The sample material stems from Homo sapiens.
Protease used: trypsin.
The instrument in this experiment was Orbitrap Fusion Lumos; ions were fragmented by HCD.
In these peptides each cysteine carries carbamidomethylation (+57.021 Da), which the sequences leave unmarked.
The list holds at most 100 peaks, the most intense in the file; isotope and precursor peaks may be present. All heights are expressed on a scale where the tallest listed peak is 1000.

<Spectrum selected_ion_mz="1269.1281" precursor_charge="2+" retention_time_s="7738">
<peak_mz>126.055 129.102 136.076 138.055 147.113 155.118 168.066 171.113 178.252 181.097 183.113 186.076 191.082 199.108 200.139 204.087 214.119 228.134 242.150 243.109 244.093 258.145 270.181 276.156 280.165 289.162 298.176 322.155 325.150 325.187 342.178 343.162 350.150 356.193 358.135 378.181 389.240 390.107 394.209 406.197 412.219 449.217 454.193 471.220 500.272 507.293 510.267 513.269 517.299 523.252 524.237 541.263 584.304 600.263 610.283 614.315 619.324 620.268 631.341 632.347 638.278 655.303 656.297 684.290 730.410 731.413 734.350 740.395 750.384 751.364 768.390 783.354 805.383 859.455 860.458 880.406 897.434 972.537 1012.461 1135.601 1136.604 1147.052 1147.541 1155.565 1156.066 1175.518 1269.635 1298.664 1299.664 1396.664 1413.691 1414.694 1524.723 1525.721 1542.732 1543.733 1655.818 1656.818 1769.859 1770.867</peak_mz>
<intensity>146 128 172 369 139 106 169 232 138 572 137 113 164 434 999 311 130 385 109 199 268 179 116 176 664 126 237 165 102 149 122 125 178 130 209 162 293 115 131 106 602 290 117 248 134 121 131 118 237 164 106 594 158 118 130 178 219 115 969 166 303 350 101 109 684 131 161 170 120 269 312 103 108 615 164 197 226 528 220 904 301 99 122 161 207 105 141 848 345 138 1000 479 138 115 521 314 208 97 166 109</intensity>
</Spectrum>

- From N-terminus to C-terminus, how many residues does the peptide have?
  Peptide length = 21 residues.

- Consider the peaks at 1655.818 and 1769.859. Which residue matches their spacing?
  The separation is 114.041, consistent with asparagine (N) at residue mass 114.043.

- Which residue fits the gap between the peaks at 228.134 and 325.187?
  Peak-to-peak difference 97.053; matches proline (P), residue mass 97.053.

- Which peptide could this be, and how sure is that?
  {"NIPTVNENLEN[+0.9840]YYLEVNQLEK": "99%"}

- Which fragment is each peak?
  147.113 = y1, 276.156 = y2, 389.240 = y3, 517.299 = y4, 631.341 = y5, 730.410 = y6, 859.455 = y7, 972.537 = y8, 1135.601 = y9, 1298.664 = y10, 1413.691 = y11, 1542.732 = y12, 1655.818 = y13, 1769.859 = y14, 1155.565 = y19++, 228.134 = b2, 325.187 = b3, 768.390 = b7, 129.102 = y1-H2O, 258.145 = y2-H2O, 500.272 = y4-NH3, 614.315 = y5-NH3, 1396.664 = y11-NH3, 1524.723 = y12-H2O, 1147.052 = y19-NH3++, 507.293 = b5-H2O, 750.384 = b7-H2O, 751.364 = b7-NH3, 200.139 = a2, 740.395 = a7, 171.113 = internal PT-CO, 181.097 = internal PT-H2O, 199.108 = internal PT, 214.119 = internal VN, 242.150 = internal QL, 243.109 = internal NQ, 244.093 = internal NE, 280.165 = internal PTV-H2O, 298.176 = internal PTV, 325.150 = internal VNE-H2O, 342.178 = internal VNQ, 343.162 = internal VNE, 356.193 = internal NQL, 358.135 = internal NEN, 406.197 = internal YLE, 412.219 = internal PTVN, 471.220 = internal NENL, 541.263 = internal PTVNE, 655.303 = internal PTVNEN, 136.076 = imm(Y), 632.347 = y5 M+1, 731.413 = y6 M+1, 860.458 = y7 M+1, 1136.604 = y9 M+1, 1156.066 = y19++ M+1, 1299.664 = y10 M+1, 1414.694 = y11 M+1, 1525.721 = y12-H2O M+1, 1543.733 = y12 M+1, 1656.818 = y13 M+1, 1770.867 = y14 M+1

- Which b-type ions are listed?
  b2, b3 and b7.

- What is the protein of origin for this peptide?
  Lumican (LUM, P51884), residues 268 to 288.

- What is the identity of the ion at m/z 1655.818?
  The ion at m/z 1655.818 is y13, corresponding to the last 13 residues (LENYYLEVNQLEK), charge 1+.